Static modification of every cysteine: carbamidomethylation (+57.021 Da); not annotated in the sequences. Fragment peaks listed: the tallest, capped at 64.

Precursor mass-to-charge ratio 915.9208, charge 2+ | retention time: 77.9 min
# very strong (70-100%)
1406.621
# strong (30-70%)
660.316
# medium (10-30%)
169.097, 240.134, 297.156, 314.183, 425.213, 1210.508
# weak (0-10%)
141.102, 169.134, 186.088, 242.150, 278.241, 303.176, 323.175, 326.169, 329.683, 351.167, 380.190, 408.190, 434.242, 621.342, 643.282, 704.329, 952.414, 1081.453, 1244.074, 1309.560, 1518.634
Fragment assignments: y2+ +QR at 303.176, y5+ +PME at 660.316, y7+ +YE at 952.414, y8+ +E at 1081.453, y9+ +E at 1210.508, y10+ +V at 1309.560, y11+ +P at 1406.621, b2+ +PA at 169.097, b3+ +A at 240.134, b4+ +G at 297.156, b5+ +Q at 425.213, b7+ +PV at 621.342, y5-NH3+ at 643.282, b5-NH3+ at 408.190, a2+ at 141.102, int. GQ at 186.088, int. PVE at 326.169
Top hit: PAAGQPVEEYEPMEQR
P(correct): 99%
Next best: nothing close
Calculated monoisotopic mass: 1829.8254 Da
Precursor mass error: +0.9 ppm
Matched intensity: 79%
Bonds covered: 10 of 15
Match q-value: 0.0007
Taxon: Bdellovibrio bacteriovorus
Stretches of unproven order: P1-A2, Y10-E11, P12-E14, Q15-R16

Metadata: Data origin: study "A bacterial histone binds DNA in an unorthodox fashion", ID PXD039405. Conditions of this sample: organism: Bdellovibrio bacteriovorus; material: cells; extract: whole cell extract; method: Q Exactive, HCD, 120 min gradient. Peptides were generated by digestion with trypsin. The fragmentation method was HCD.